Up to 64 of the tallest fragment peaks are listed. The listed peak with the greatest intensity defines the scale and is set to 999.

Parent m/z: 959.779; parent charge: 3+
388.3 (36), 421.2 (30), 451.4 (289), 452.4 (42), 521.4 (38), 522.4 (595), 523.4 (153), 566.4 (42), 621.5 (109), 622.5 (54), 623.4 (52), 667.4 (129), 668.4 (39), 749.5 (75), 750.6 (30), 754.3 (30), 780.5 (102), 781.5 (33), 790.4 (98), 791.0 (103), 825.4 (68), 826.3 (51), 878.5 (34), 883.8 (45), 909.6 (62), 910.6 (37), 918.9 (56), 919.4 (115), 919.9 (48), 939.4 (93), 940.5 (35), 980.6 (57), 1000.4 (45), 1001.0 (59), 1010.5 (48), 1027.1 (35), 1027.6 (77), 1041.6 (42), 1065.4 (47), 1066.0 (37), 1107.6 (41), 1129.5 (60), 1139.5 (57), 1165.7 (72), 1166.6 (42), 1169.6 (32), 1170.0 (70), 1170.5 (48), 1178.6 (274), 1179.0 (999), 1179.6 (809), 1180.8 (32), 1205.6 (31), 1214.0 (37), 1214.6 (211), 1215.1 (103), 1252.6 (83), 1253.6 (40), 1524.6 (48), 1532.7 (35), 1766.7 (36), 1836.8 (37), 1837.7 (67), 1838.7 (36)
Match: EEFASTC[+57.0215]PDDEEIELAYEQVAK[+304.2071] [fairly confident]
Modified residues: carbamidomethylation on C7 and a TMTpro tag on K22; Calculated mass: 2876.3234 Da; Protein match: Chloride intracellular channel protein 1 (CLIC1, O00299); Residues: 217-238; Organism: Homo sapiens; Neutral mass: 2876.315 Da; Stretches of unproven order: E1-C7, P8-A16
Peak labels: 451.4 [y1], 522.4 [y2], 621.5 [y3], 749.5 [y4], 878.5 [y5], 1041.6 [y6], 521.4 [y6^2], 1027.1 [y15^2], 825.4 [b7], 1836.8 [b16], 918.9 [b16^2], 1000.4 [b17^2], 1178.6 [b20^2], 1214.0 [b21^2], 1169.6 [b20-H2O^2], 790.4 [y11-NH3^2 or y11-H2O^2], 452.4 [y1+i], 523.4 [y2+i], 622.5 [y3+i], 750.6 [y4+i]

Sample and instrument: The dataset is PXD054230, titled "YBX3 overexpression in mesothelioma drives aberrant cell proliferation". The sample originates from Homo sapiens. The sample: material: cultured cells; mixed conditions: mesothelioma patient-derived cell lines 7T, 8T, 13T and healthy primary control cells. The digestion used trypsin. Measured on Orbitrap Fusion Lumos (CID). Low-resolution MS/MS; allow 0.5 m/z on fragment masses.